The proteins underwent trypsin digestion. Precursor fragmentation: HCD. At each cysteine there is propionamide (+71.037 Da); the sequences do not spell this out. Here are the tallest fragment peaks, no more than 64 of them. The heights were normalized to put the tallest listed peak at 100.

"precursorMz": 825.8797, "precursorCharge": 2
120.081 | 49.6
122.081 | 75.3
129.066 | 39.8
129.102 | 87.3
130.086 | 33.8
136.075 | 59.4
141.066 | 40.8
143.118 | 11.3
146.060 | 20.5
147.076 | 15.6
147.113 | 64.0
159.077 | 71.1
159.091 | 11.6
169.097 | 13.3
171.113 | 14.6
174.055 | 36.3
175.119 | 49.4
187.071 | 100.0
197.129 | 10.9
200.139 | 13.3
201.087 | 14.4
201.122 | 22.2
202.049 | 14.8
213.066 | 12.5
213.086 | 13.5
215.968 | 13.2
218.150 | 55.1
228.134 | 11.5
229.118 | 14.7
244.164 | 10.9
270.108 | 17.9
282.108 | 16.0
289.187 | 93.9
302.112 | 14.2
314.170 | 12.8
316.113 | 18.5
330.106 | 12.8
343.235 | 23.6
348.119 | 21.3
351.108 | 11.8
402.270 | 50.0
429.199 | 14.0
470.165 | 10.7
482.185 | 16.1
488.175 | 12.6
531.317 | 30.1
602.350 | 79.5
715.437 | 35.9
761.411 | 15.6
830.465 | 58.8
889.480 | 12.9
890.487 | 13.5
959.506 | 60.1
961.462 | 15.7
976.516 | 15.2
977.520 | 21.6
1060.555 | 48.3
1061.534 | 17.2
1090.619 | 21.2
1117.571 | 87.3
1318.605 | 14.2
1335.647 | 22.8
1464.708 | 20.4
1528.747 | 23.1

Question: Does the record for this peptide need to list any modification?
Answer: Yes, the peptide bears dioxidation on W4.

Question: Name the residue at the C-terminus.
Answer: K, that is, lysine.

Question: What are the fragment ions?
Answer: 147.113 y1 +K; 218.150 y2 +A; 289.187 y3 +A; 402.270 y4 +I; 531.317 y5 +E; 602.350 y6 +A; 715.437 y7 +I; 830.465 y8 +D; 959.506 y9 +E; 1060.555 y10 +T; 1117.571 y11 +G; 1335.647 y12 +W[Dioxidation]; 187.071 b2 +GE; 316.113 b3 +E; 129.102 y1-H2O; 130.086 y1-NH3; 200.139 y2-H2O; 201.122 y2-NH3; 1318.605 y12-NH3; 159.077 a2; 201.087 internal AE; 229.118 internal DI; 314.170 internal IAE; 330.106 internal EW[Dioxidation]-H2O; 348.119 internal EW[Dioxidation]; 429.199 internal EDIA; 159.091 W immonium

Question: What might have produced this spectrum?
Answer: GEEW[Dioxidation]GTEDIAEIAAK, probability 90%

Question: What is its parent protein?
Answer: Adenosine kinase (PANT1444_LOCUS18056, A0A7S0HYE6, Phaeocystis antarctica), residues 213 to 227.

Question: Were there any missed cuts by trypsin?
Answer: No missed sites.

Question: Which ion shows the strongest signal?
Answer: The ion observed at m/z 187.071 is b2. It represents the first 2 residues (GE), charge 1+.